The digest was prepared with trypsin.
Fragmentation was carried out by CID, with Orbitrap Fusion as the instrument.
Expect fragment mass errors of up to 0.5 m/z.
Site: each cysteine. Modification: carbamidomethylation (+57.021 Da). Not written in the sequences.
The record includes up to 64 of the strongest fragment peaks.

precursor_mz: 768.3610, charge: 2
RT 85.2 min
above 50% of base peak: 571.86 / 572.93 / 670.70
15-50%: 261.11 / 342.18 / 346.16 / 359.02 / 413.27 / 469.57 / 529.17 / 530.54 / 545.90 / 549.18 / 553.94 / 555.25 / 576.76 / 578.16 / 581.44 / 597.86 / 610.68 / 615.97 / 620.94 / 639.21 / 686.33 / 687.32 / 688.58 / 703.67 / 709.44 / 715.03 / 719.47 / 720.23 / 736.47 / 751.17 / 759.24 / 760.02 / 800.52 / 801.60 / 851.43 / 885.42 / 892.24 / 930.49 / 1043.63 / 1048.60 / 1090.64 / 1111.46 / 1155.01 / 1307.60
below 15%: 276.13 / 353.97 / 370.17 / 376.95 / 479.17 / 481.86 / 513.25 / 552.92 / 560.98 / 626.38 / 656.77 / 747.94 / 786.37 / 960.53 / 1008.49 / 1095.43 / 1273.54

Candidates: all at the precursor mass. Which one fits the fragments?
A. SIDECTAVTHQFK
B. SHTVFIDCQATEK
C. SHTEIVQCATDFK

(B)
Looking at matched b and y ions, we get 3 for A, 10 for B and 3 for C.

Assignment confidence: 98%
Assigned peaks: 276.13 [y(2)], 719.47 [y(6)-NH3], 736.47 [y(6)], 800.52 [b(7)], 851.43 [y(7)], 960.53 [b(8)], 1111.46 [y(9)]